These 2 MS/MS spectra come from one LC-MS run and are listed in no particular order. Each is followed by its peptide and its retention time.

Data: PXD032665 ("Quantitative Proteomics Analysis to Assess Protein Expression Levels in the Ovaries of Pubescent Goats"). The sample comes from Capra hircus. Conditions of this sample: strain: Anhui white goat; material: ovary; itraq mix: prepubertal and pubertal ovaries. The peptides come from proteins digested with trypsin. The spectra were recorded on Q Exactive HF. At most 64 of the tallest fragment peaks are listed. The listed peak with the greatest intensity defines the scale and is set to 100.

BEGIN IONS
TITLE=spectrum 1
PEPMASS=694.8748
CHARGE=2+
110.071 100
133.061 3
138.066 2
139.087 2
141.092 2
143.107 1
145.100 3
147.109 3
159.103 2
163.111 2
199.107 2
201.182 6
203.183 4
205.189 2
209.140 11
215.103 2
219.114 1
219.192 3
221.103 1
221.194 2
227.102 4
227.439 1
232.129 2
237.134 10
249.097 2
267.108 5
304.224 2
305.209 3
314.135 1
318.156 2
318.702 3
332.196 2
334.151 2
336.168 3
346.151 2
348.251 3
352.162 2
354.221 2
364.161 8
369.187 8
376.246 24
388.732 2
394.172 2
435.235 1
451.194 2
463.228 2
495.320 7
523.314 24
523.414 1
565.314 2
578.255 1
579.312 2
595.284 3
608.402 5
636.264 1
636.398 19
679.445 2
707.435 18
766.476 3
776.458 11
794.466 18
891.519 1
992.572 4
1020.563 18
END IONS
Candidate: (itraq8)-AFLASPEHVN
Probability: 0.99
Peak labels:
H immonium 110.071
y1 133.061
internal PE-CO 199.107
internal HV-CO 209.140
y2-NH3 215.103
internal PE 227.102
y2 232.129
internal HV 237.134
internal EH-H2O 249.097
internal EH 267.108
intact tag 305.209
internal SPE 314.135
internal FLA 332.196
internal PEH-H2O 346.151
a1 348.251
y3-NH3 352.162
internal PEH 364.161
y3 369.187
b1 376.246
internal SPEH 451.194
internal PEHV 463.228
a2 495.320
b2 523.314
y5-NH3 578.255
b8 2+ 579.312
y5 595.284
a3 608.402
b3 636.398
a4 679.445
b4 707.435
a5 766.476
b5-H2O 776.458
b5 794.466
b6 891.519
a7 992.572
b7 1020.563
Recorded at 36.1 min

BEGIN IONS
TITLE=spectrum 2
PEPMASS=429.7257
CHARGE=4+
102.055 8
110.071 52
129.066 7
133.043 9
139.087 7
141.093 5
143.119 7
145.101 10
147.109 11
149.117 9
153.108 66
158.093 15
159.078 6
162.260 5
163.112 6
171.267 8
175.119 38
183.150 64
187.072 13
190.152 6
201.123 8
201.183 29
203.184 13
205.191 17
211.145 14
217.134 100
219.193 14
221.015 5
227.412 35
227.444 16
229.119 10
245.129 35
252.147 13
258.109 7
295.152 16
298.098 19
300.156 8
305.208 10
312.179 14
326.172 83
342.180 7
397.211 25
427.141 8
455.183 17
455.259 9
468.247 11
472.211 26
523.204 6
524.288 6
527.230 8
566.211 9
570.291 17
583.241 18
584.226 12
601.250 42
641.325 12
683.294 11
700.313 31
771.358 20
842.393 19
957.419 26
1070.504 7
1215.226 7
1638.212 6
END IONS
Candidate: (itraq8)-PFPLDAAVEC(cam)HR
Probability: 0.99
Peak labels:
E immonium 102.055
H immonium 110.071
C(cam) immonium 133.043
y1-NH3 158.093
y1 175.119
internal DAA 258.109
y2-NH3 295.152
internal LDA 300.156
y2 312.179
internal PLD 326.172
internal PLDA 397.211
internal EC(cam)H 427.141
y3-NH3 455.183
internal PLDAA 468.247
y3 472.211
y4-H2O 583.241
y4-NH3 584.226
y4 601.250
y5-NH3 683.294
y5 700.313
y6 771.358
y7 842.393
y8 957.419
y9 1070.504
Recorded at 52.7 min